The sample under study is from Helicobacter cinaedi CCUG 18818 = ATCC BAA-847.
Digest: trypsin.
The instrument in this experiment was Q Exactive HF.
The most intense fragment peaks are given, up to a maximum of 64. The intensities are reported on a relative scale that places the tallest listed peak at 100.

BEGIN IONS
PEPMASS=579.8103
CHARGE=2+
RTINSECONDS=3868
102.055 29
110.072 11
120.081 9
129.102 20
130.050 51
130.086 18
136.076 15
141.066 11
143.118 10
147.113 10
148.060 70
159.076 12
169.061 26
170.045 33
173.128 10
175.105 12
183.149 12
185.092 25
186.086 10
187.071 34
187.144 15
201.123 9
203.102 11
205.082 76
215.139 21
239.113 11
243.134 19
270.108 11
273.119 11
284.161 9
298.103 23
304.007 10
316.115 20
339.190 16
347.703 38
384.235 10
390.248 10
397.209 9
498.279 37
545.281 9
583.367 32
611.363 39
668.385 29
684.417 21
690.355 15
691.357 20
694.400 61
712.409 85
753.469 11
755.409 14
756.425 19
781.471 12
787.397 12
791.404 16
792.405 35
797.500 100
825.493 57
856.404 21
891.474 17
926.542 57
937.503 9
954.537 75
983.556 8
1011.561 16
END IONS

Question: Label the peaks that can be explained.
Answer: 797.50 = a7, 712.41 = b6, 205.08 = y2, 954.54 = b8, 148.06 = y1, 694.40 = b6-H2O, 825.49 = b7, 926.54 = a8, 130.05 = y1-H2O, 611.36 = b5, 347.70 = b6-H2O²⁺, 498.28 = b4, 187.07 = y2-H2O, 583.37 = a5, 102.06 = imm E, 215.14 = int. LT, 684.42 = a6, 316.12 = y3-H2O, 243.13 = int. IE, 1011.56 = b9, 187.14 = int. LT-CO, 384.24 = b3, 937.50 = b8-NH3, 983.56 = a9

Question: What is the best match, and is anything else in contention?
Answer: RNINLTIEGE
Estimated probability: 0.99